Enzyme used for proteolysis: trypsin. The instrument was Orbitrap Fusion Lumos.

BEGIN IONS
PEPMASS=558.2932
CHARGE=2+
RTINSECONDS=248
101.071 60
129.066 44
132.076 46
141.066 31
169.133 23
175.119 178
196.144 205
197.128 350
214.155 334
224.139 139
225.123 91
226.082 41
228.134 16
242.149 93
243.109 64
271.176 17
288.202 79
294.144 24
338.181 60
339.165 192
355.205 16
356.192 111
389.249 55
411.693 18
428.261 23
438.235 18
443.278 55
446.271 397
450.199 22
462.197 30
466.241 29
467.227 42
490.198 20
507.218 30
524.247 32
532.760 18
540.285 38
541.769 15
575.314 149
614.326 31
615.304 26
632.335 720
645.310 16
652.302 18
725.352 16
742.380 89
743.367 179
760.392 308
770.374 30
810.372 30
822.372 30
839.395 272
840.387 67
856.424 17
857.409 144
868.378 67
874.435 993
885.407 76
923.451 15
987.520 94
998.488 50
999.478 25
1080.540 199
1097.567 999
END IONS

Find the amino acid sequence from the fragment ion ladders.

Precursor m/z 558.2932, charge 2+, neutral mass 1114.572 Da.

y series, C-terminal end first, starting from the mass of water plus a proton (19.018):
y1 175.119: +156.101 = R
y2 288.202: +113.083 = L/I
y3 389.249: +101.047 = T
y4 446.271: +57.022 = G
y5 575.314: +129.043 = E
y6 632.335: +57.021 = G
y7 760.392: +128.057 = Q
y8 874.435: +114.043 = N
y9 987.520: +113.085 = L/I
Spacing between the final y ion and MH+: 128.06 = Q

The b series is read from the N-terminus and starts from a proton (1.007):
b2 242.149: +241.142 = a gap that fits L/I + Q (order open)
b3 356.192: +114.043 = N

Record: peptide QLNQGEGTIR, matched; mass 1114.573 Da, calculated. The ladders do not distinguish L from I.

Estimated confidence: almost certain
Peak labels: {"101.071": "a1+", "175.119": "y1+", "214.155": "a2+", "224.139": "b2-H2O+", "225.123": "b2-NH3+", "228.134": "int. LN", "242.149": "b2+", "243.109": "int. NQ", "271.176": "y2-NH3+", "288.202": "y2+", "338.181": "b3-H2O+", "339.165": "b3-NH3+", "356.192": "b3+", "389.249": "y3+", "428.261": "y4-H2O+", "446.271": "y4+", "466.241": "b4-H2O+", "467.227": "b4-NH3+", "524.247": "b5-NH3+", "575.314": "y5+", "614.326": "y6-H2O+", "615.304": "y6-NH3+", "632.335": "y6+", "652.302": "b6-H2O+", "742.380": "y7-H2O+", "743.367": "y7-NH3+", "760.392": "y7+", "810.372": "b8-H2O+", "856.424": "y8-H2O+", "857.409": "y8-NH3+", "874.435": "y8+", "923.451": "b9-H2O+", "987.520": "y9+"}